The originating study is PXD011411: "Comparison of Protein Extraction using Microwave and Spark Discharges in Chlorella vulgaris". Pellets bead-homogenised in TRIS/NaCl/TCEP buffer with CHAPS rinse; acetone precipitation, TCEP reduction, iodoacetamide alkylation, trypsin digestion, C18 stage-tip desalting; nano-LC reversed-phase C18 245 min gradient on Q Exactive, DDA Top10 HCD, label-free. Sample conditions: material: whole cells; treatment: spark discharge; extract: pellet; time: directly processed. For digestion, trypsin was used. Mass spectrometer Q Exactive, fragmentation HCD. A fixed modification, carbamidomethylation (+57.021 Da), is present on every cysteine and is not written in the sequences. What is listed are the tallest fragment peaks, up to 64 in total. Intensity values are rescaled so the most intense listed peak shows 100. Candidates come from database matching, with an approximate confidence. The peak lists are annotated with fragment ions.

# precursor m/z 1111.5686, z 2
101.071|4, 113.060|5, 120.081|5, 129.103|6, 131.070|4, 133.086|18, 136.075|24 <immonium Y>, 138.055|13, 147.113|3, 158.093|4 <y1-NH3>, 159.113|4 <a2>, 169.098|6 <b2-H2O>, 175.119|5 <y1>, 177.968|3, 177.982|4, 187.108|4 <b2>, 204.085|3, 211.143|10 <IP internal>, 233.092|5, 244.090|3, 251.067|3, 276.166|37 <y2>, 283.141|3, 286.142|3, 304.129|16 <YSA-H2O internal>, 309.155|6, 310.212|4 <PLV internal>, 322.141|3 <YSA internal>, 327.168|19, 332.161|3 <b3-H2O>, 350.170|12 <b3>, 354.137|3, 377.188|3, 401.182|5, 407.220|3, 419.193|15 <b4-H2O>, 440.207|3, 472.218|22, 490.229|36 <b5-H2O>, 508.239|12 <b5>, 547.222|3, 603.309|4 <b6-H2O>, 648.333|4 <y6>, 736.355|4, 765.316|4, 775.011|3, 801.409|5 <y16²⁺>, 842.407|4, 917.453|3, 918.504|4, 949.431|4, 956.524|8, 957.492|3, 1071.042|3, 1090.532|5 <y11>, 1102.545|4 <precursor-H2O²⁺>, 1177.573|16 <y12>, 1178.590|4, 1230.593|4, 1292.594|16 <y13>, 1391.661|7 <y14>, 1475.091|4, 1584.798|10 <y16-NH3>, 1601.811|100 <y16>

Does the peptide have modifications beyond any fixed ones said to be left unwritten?
No.

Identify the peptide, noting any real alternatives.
{"SVYSAIPLVDSSGNALGSLDTR": 0.99}

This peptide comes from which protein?
Uncharacterized protein (D9Q98_007255, A0A9D4YVF5), residues 109 to 130.

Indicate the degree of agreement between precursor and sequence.
By calculation the m/z is 1111.5686, which means an error of 0.0 ppm.

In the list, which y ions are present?
y1, y2, y6, y11, y12, y13, y14 and y16.

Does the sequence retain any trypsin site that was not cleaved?
No.